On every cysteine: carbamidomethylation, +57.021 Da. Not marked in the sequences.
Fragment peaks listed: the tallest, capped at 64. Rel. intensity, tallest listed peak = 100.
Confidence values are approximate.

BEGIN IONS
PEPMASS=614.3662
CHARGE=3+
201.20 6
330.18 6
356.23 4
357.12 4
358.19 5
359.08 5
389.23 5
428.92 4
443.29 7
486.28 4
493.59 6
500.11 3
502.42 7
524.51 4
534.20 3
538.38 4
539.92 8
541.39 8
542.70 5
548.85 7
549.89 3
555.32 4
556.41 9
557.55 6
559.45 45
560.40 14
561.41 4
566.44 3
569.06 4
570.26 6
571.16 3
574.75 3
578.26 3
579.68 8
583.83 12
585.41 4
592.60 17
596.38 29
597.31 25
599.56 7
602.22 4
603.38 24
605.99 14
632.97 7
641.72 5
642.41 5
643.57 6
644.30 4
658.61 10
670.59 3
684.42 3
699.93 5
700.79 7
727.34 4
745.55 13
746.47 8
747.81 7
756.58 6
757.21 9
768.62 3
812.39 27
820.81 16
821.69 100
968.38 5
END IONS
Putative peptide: TVELIKGNLQSVGLTLR
Confidence in the match: 99%
Modifications: none
Mass error: -0.8 ppm
Explained intensity: 29%
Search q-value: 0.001
From protein: PDZ domain-containing protein 8 (Pdzd8, B9EJ80)
Position in protein: 365-381
Identified fragments: y3 389.23, y4 502.42, y5 559.45, y6 658.61, y7 745.55, y12^2+ 643.57, y14^2+ 756.58, b2 201.20, b3 330.18, b4 443.29, b5 556.41, b6 684.42, b10^2+ 548.85, b11^2+ 592.60, b13^2+ 670.59, y5-H2O 541.39, b5-H2O 538.38, y5 iso1 560.40

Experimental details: The material is from Mus musculus. Proteins were cut into peptides with trypsin. Instrument for these spectra: LTQ Orbitrap. Expect fragment mass errors of up to 0.5 m/z.